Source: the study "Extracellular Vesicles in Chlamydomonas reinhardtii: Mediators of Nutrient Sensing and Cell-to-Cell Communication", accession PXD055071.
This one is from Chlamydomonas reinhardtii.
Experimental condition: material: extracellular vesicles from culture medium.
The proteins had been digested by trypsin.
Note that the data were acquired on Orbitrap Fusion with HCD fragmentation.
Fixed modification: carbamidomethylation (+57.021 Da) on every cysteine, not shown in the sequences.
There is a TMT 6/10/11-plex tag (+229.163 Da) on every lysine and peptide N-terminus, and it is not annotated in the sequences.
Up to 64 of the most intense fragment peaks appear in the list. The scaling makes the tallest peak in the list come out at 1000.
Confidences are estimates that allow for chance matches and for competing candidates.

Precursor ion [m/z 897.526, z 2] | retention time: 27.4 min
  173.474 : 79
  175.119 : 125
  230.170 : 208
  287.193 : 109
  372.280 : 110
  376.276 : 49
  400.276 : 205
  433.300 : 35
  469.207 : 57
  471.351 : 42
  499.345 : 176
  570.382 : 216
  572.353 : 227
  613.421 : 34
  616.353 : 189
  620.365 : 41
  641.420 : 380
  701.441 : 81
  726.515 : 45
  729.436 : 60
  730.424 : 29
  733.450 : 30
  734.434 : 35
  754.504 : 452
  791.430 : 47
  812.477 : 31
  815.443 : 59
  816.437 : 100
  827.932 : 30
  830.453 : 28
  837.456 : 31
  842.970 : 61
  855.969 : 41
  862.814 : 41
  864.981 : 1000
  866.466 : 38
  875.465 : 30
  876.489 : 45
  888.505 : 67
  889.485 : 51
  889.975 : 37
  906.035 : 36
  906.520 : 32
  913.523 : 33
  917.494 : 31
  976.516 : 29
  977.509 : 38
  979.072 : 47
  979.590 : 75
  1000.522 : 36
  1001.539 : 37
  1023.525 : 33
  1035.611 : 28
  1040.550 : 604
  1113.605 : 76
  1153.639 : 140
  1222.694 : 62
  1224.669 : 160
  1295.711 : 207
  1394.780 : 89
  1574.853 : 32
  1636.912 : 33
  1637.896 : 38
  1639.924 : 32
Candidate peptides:
  GLVAALPQGADAAAAIR - 99%
Modified residues: only the fixed ones | Monoisotopic mass: 1793.0362 Da | Explained intensity: 55% | Bonds covered: 9 of 16 | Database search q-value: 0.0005 | Observed mass: 1793.037 Da | Residues whose order the peaks leave open: P7-Q8, G9-D11, A12-I16
Peak labels: 175.119 y_1 | 230.170 cleaved tag | 287.193 b_1 | 372.280 a_2 | 400.276 b_2 | 469.207 int PQGAD | 471.351 a_3 | 499.345 b_3 | 570.382 b_4 | 572.353 y_6 | 613.421 a_5 | 641.420 b_5 | 754.504 b_6 | 815.443 y_9 | 1023.525 y_11-17 | 1040.550 y_11 | 1153.639 y_12 | 1222.694 b_11 | 1224.669 y_13 | 1295.711 y_14 | 1394.780 y_15